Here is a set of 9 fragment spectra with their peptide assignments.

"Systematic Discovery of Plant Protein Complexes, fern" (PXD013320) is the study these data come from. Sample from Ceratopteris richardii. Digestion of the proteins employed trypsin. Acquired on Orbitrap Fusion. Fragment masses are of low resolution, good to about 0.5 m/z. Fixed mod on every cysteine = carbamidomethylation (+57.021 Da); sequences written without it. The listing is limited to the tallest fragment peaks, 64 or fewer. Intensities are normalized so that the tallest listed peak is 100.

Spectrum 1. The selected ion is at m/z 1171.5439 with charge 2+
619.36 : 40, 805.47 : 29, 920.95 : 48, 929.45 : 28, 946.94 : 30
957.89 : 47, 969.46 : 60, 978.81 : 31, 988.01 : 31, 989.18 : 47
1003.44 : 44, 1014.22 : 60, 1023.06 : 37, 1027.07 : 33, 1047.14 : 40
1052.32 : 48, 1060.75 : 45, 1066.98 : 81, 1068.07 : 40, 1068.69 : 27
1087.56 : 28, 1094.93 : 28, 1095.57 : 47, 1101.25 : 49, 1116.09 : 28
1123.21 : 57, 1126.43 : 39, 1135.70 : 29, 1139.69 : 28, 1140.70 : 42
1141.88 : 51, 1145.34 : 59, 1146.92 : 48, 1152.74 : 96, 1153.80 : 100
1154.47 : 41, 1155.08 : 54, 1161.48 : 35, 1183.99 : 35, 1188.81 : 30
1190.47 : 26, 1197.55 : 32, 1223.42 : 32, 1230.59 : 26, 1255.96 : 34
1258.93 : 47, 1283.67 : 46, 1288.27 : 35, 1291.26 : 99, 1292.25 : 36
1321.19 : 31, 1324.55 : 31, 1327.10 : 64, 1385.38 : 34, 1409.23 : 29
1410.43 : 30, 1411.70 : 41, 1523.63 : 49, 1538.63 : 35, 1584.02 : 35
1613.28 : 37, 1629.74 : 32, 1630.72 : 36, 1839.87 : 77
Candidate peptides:
- NSDGEPIAFNTEVYSVSEIDR (highly likely, 90%)
Elemental formula: C100H152N26O39; Precursor neutral mass: 2341.073 Da
Matched peaks:
619.36  y5
805.47  y7
1411.70  y12
1629.74  y14
1839.87  y16
1630.72  y14 iso1

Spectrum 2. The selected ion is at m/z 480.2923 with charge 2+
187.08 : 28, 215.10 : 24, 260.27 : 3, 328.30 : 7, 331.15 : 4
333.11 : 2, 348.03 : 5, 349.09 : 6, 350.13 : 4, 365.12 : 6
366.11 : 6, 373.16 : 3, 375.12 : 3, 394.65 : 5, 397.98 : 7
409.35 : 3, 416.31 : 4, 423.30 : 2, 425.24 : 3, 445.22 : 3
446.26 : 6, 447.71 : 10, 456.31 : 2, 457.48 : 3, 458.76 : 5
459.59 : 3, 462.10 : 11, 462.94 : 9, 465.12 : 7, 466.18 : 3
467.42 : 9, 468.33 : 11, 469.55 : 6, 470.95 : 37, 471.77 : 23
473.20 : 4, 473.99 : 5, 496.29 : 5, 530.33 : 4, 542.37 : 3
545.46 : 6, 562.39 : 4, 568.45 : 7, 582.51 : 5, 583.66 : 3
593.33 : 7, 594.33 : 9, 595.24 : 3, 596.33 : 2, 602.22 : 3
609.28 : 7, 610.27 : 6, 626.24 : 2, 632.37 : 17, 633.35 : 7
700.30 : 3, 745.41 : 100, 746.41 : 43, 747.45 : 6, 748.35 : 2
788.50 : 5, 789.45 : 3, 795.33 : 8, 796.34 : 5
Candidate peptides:
- TILSVADIK (almost certain, 99%)
Elemental formula: C43H78N10O14; Precursor neutral mass: 958.570 Da
Matched peaks:
260.27  y2
446.26  y4
632.37  y6
745.41  y7
215.10  b2
328.30  b3
496.29  b5-H2O
795.33  b8-H2O
187.08  a2
470.95  parent-H2O++
633.35  y6 iso1
746.41  y7 iso1
796.34  b8-H2O iso1

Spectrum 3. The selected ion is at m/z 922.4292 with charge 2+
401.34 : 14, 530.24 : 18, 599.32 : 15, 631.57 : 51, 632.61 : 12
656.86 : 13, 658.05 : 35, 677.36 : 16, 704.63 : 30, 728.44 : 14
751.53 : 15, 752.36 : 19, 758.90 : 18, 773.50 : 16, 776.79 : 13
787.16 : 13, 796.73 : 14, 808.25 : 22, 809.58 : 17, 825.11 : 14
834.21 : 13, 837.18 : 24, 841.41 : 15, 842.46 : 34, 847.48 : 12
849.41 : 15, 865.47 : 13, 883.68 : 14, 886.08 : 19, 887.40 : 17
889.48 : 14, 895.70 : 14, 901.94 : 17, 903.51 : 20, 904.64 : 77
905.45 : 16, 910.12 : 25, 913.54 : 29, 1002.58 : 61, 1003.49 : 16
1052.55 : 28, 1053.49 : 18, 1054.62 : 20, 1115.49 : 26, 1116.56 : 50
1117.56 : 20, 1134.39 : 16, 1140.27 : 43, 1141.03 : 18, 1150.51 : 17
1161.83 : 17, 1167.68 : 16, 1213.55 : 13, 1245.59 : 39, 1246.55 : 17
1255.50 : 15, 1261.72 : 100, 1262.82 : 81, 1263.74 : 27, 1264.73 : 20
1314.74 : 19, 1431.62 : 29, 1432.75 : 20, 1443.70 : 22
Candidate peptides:
- DPSLWENPLDFEPER (almost certain, 99%)
Elemental formula: C83H118N20O28; Precursor neutral mass: 1842.844 Da
Matched peaks:
401.34  y3
530.24  y4
677.36  y5
905.45  y7
1002.58  y8
1116.56  y9
1245.59  y10
1431.62  y11
599.32  b5
728.44  b6
842.46  b7
1052.55  b9
1167.68  b10
1314.74  b11
1443.70  b12
1150.51  b10-NH3
913.54  parent-H2O++
1003.49  y8 iso1
1053.49  b9 iso1
1117.56  y9 iso1
1246.55  y10 iso1
1432.75  y11 iso1

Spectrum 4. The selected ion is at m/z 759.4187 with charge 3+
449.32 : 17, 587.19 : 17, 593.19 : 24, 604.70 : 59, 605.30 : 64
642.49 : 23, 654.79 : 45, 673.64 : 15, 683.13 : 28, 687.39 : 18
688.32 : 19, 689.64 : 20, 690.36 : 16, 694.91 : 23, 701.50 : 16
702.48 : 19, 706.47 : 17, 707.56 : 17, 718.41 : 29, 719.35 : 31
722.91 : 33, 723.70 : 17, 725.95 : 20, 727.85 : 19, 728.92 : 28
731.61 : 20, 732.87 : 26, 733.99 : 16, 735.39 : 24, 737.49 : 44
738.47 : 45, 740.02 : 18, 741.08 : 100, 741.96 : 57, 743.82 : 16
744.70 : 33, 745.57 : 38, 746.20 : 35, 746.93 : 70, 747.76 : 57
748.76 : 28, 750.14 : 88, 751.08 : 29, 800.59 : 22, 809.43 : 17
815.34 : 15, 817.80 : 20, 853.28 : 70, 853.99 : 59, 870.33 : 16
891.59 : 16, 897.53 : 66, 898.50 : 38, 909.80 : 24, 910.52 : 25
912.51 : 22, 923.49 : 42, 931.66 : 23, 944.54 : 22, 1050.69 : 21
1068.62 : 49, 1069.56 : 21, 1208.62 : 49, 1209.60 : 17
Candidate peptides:
- IGSSLIAQAAGVPTLPWSGSHVK (highly likely, 90%)
Elemental formula: C103H166N28O30; Precursor neutral mass: 2275.234 Da
Matched peaks:
800.59  y7
897.53  y8
449.32  y8++
1208.62  y11
605.30  y11++
654.79  y12++
683.13  y13++
718.41  y14++
817.80  y16++
853.28  y17++
642.49  b7
912.51  b10
1068.62  b12
690.36  b15++
898.50  y8 iso1
1069.56  b12 iso1
1209.60  y11 iso1

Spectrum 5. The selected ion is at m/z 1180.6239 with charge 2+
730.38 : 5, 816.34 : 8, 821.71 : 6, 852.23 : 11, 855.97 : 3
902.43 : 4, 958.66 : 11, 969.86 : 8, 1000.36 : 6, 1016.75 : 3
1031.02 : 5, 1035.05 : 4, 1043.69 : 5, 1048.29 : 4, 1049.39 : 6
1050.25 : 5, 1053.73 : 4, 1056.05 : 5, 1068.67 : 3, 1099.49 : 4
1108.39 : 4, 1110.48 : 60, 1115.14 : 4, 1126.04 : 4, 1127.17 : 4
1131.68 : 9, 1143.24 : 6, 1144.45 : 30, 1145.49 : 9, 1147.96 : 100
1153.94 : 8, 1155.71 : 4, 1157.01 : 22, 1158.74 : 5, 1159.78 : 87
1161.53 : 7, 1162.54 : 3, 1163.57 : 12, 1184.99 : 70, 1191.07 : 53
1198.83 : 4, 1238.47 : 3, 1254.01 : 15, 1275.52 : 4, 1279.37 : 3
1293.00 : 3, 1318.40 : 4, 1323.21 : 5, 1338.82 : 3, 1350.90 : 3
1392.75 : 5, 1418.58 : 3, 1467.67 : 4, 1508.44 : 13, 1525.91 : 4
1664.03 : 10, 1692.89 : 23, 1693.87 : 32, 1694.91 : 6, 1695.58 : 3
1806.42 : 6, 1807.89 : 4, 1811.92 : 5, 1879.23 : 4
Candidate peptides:
- VPTSVALPFGVFEEVLAEDVNK (highly likely, 90%)
Elemental formula: C109H170N24O34; Precursor neutral mass: 2359.233 Da
Matched peaks:
1016.75  y9
1692.89  y15
1068.67  b11

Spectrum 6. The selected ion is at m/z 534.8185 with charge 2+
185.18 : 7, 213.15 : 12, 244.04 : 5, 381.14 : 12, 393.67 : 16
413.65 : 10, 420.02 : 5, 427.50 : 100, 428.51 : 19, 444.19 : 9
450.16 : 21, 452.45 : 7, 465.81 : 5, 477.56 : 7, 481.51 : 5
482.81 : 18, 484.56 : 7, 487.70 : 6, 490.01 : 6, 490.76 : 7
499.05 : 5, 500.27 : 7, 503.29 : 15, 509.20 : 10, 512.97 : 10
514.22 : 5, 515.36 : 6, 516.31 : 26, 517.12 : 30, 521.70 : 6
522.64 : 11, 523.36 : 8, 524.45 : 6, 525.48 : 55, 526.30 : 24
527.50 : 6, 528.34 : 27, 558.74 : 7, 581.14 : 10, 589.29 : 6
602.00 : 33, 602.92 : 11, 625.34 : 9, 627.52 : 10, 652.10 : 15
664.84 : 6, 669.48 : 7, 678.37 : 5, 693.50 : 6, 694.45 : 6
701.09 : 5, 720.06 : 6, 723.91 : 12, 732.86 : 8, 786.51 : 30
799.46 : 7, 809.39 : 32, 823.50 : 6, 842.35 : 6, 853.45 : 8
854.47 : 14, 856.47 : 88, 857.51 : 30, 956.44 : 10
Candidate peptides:
- IVGPIVEDVK (highly likely, 95%)
Elemental formula: C49H85N11O15; Precursor neutral mass: 1067.622 Da
Matched peaks:
589.29  y5
799.46  y7
856.47  y8
213.15  b2
823.50  b8
185.18  a2
525.48  parent-H2O++
857.51  y8 iso1

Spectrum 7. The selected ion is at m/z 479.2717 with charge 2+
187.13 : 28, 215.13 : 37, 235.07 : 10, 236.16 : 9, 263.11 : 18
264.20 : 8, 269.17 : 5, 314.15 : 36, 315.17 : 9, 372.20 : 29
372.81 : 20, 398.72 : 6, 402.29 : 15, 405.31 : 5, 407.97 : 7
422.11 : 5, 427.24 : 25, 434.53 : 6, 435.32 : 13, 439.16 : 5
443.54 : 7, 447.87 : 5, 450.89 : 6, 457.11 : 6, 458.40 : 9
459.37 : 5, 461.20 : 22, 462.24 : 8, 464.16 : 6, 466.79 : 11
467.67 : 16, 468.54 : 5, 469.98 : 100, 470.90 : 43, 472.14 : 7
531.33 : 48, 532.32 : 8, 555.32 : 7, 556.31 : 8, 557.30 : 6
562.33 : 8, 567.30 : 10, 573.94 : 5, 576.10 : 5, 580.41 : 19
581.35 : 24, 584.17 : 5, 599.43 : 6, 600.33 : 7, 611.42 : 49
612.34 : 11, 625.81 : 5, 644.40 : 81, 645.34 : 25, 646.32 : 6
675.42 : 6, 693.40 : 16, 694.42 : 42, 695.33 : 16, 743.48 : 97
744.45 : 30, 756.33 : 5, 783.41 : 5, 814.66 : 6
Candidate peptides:
- DVVLENLR (almost certain, 99%)
Elemental formula: C41H72N12O14; Precursor neutral mass: 956.529 Da
Matched peaks:
402.29  y3
531.33  y4
644.40  y5
743.48  y6
372.20  y6++
215.13  b2
314.15  b3
427.24  b4
556.31  b5
783.41  b7
187.13  a2
469.98  parent-H2O++
532.32  y4 iso1
645.34  y5 iso1
744.45  y6 iso1

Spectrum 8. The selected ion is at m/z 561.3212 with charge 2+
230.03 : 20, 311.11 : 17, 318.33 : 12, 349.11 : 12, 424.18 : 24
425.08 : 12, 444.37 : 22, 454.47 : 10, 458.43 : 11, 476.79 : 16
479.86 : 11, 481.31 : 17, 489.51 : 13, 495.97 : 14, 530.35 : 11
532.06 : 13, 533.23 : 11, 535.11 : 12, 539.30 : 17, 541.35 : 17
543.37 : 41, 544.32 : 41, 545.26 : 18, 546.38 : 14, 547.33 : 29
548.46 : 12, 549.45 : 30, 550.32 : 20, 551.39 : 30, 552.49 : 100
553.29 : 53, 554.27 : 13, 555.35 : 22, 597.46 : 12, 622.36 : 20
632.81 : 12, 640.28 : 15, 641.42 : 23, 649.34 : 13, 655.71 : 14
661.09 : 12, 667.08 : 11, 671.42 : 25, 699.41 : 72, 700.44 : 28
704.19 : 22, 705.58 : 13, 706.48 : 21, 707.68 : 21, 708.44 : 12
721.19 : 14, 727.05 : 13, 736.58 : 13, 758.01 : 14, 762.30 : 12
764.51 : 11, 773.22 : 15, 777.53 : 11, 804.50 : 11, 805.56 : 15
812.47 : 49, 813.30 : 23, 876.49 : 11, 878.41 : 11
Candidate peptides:
- GLFYGAPAVVK (highly likely, 90%)
Elemental formula: C55H84N12O13; Precursor neutral mass: 1120.628 Da
Matched peaks:
641.42  y7
804.50  y8
318.33  b3
481.31  b4
706.48  b7
777.53  b8
876.49  b9
552.49  parent-H2O++

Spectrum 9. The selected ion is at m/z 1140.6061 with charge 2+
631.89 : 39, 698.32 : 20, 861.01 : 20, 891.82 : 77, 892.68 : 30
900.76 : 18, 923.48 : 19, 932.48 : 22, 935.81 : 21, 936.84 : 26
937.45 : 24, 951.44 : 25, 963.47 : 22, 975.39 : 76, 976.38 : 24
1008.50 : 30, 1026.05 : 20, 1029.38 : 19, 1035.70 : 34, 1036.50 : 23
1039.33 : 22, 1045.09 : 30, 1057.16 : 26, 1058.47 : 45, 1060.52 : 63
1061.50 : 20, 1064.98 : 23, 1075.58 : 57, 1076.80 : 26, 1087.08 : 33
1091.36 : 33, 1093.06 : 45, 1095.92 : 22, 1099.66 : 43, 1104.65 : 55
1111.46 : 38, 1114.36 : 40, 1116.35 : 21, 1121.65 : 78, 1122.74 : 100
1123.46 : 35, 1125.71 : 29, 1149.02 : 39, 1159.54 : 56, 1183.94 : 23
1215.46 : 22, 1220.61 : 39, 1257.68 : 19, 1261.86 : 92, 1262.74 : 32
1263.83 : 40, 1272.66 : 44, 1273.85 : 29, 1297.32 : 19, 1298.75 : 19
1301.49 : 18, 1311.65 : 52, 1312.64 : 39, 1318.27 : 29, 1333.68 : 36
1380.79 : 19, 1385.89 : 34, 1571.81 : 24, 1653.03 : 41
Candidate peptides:
- NIAQQLQVLIVDTDTPPEGTK (highly likely, 90%)
Elemental formula: C99H166N26O35; Precursor neutral mass: 2279.198 Da
Matched peaks:
1060.52  y10
1159.54  y11
1272.66  y12
1385.89  y13
1008.50  b9
1121.65  b10
1220.61  b11
1653.03  b15
1061.50  y10 iso1
1273.85  y12 iso1